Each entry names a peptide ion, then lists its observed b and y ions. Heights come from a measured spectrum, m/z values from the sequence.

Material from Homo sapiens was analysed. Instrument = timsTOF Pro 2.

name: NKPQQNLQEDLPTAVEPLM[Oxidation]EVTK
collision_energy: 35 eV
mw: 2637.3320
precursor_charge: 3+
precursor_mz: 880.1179
peak_mz: [531.2810,598.2888,654.8307,665.8498,722.3918,736.3909,833.4437,903.4551,962.4863,1061.5547,1198.6044]
rel: [93,61,100,91,97,55,90,90,82,54,50]
assignment: ["y9(2+)","b10(2+)","b11(2+)","y12(2+)","y13(2+)","y6","y7","b16(2+)","y8","y9","y21(2+)"]

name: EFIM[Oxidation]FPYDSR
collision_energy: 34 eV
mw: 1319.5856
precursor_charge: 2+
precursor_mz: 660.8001
peak_mz: [262.1510,277.1183,377.1779,390.2024,537.2377,540.2413,637.2940,684.3062,784.3624,931.3978]
rel: [83,71,49,30,49,68,100,56,94,57]
assignment: ["y2","b2","y3","b3","b4","y4","y5","b5","y6","y7"]

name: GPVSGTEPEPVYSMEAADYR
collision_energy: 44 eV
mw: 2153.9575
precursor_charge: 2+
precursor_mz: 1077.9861
peak_mz: [338.1823,341.1819,398.2034,453.2092,499.2511,524.2463,595.2834,628.2937,724.3260,725.3464,854.3890,855.3665,942.3986,951.4418,1050.5103,1105.4619,1213.5735,1301.5830,1527.6785,1560.6886,1656.7211]
rel: [26,10,13,12,8,22,12,100,12,18,30,29,20,22,17,13,13,21,13,11,22]
assignment: ["y2","b4","b5","y3","b6","y4","y5","b7","y6","b8","b9","y7","y8","b10","b11","y9","b12","y11","y13","b15","y14"]

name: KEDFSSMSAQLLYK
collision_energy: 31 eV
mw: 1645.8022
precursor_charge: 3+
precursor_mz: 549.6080
peak_mz: [310.1761,411.7396,520.2402,536.3442,607.2722,664.4028,669.3239,694.3043,735.4399,822.4720,912.3768,953.5125]
rel: [69,79,71,45,61,49,100,58,48,6,76,54]
assignment: ["y2","y7(2+)","b4","y4","b5","y5","b12(2+)","b6","y6","y7","b8","y8"]

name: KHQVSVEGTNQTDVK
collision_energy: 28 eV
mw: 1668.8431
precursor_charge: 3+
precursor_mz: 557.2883
peak_mz: [266.1612,404.7192,462.2558,493.2881,580.3202,590.3144,655.3284,679.3886,704.3574,805.4050,808.4312,865.4526,991.4691,1090.5375]
rel: [60,63,54,48,46,62,42,69,100,54,32,24,43,47]
assignment: ["b2","b7(2+)","y4","b4","b5","y5","b12(2+)","b6","y6","y7","b7","b8","y9","y10"]

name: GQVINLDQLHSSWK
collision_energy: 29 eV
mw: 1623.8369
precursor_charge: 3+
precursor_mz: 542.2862
peak_mz: [285.1557,333.1921,398.2398,420.2242,443.2325,500.7460,507.2562,557.2880,614.3094,644.3151,670.8515,720.3857,740.3937,757.3992,868.4523,885.4577,1000.4847,1113.5687,1227.6117]
rel: [29,60,54,62,66,91,79,4,91,49,100,49,28,30,22,24,45,44,54]
assignment: ["b3","y2","b4","y3","y7(2+)","y8(2+)","y4","y9(2+)","y10(2+)","y5","y11(2+)","y12(2+)","b7","y6","b8","y7","y8","y9","y10"]